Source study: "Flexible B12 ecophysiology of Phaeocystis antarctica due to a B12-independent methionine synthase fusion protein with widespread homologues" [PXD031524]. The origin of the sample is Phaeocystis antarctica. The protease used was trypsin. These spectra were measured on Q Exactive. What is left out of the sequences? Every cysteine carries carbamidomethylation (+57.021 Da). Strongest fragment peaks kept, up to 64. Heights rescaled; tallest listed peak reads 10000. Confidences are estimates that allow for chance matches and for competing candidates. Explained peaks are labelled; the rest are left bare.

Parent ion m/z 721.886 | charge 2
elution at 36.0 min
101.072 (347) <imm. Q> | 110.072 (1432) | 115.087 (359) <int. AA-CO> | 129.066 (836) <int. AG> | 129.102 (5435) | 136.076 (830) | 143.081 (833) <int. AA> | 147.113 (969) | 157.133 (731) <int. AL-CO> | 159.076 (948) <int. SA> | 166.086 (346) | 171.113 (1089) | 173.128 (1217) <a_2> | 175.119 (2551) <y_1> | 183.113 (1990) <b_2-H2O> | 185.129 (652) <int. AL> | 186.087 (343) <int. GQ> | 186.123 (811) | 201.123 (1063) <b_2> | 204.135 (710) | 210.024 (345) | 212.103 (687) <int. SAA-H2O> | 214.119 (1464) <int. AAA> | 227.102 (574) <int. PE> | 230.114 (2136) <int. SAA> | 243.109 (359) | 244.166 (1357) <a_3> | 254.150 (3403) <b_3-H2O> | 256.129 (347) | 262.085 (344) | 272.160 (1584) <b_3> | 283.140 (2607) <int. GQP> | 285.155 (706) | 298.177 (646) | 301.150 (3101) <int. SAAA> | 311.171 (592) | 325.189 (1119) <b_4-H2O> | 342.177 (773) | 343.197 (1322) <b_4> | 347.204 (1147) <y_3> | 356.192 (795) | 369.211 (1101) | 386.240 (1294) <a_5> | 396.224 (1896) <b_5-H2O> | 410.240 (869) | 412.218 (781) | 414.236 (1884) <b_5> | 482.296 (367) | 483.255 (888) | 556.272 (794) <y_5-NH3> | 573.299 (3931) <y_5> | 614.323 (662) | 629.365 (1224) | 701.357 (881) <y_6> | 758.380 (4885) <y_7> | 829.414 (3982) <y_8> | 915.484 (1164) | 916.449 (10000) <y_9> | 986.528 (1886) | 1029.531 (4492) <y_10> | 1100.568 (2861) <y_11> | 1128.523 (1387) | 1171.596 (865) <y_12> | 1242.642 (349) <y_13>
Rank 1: LSAAALSAGQPEATR, confident, 99%
Modifications: none; Formula: C60H103N19O22; Calculated monoisotopic mass: 1441.7525 Da; Share of listed intensity explained: 72%; Backbone bonds with an ion: 11 of 14; Protein match: monogalactosyldiacylglycerol synthase (PANT1444_LOCUS1247, A0A7S0HC90); Residues: 249-263; Organism: Phaeocystis antarctica; Neutral mass: 1441.757 Da
Further peaks fit a co-eluting peptide: LGANVASAQGPTGLGK [z=2] - y_1 147.113, b_2 171.113, y_2 204.135, b_4 356.192, y_7 629.365, y_10 915.484, y_11 986.528